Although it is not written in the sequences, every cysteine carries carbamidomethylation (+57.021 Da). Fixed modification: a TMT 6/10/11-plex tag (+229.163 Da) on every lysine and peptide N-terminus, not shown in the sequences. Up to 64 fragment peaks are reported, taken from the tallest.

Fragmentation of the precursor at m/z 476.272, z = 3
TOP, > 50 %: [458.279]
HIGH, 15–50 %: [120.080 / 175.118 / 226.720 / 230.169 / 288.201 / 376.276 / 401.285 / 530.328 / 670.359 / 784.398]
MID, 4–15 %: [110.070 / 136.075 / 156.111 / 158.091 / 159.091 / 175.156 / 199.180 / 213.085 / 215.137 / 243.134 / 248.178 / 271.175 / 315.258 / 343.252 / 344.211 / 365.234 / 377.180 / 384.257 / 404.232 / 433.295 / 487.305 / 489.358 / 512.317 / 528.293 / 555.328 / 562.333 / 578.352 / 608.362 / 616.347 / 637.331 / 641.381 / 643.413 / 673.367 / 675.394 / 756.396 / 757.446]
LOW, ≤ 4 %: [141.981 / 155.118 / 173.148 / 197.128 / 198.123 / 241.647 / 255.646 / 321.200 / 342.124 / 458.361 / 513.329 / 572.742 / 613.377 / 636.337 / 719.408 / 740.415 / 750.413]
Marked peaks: y1 at 175.12, y2 at 288.20, y3 at 401.29, y4 at 530.33, y5 at 643.41, y6 at 757.45, b1 at 343.25, b2 at 458.28, b3 at 555.33, b4 at 670.36, b5 at 784.40, y1-NH3 at 158.09, y2-NH3 at 271.18, y3-NH3 at 384.26, y4-H2O at 512.32, y6-NH3 at 740.42, a1 at 315.26, a5 at 756.40, DP internal at 213.09, LE-CO internal at 215.14, LE internal at 243.13, whole tag at 230.17, y4-H2O isotope at 513.33
Candidate peptides:
1) IDPDNLEILR, almost certain
Formula: C60[13C]4H108N15[15N]O20
Calculated mass: 1425.8030 Da
Intensity explained: 61%
Bonds covered: 9 of 9

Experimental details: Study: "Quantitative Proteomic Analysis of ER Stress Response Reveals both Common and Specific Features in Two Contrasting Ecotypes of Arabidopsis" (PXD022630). Organism: Arabidopsis thaliana. Experimental condition: material: whole seedlings. Protein cleavage by trypsin. Run on Q Exactive, fragmented with HCD.